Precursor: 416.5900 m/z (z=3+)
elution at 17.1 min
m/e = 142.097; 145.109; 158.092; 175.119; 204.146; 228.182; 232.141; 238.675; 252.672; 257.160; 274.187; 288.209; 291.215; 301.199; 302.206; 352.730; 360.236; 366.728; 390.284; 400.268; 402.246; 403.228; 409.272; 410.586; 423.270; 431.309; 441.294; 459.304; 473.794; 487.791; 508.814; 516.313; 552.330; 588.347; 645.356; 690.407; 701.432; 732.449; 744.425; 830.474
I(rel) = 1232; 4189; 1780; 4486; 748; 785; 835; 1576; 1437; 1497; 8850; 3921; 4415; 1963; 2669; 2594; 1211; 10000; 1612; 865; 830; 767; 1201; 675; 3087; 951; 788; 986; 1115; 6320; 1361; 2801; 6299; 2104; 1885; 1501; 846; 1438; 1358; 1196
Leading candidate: [+144.1021]-SK[+144.1021]VELEVR
Confidence: almost certain
Alternatives: none in contention
Chemical formula: C49[13C]6H98N14[15N]2O16; Calculated monoisotopic mass: 1246.7489 Da; Share of listed intensity explained: 60%; Cleavages seen: 7 of 7; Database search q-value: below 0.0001; Protein match: Integrin beta-3 (ITGB3, P05106); Residues: 379-386; Observed mass: 1246.748 Da; Order taken from the database: none
Peak labels:
- 366.728: b4^2
- 274.187: y2
- 487.791: b6^2
- 175.119: y1
- 145.109: tag ion
- 423.270: b5^2
- 516.313: y4
- 302.206: b3^2
- 645.356: y5
- 158.092: y1-17
- 257.160: y2-17
- 732.449: b4
- 252.672: b2^2
- 508.814: y7^2
- 744.425: y6
- 232.141: b1
- 403.228: y3
- 204.146: a1
- 410.586: parent-18^3

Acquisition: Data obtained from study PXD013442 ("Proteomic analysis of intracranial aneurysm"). Taxonomy: Homo sapiens. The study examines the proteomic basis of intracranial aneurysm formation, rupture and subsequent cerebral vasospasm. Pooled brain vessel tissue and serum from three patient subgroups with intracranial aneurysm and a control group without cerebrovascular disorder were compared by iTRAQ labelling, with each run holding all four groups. Digestion of the proteins employed trypsin. Data were collected with HCD fragmentation on LTQ Orbitrap.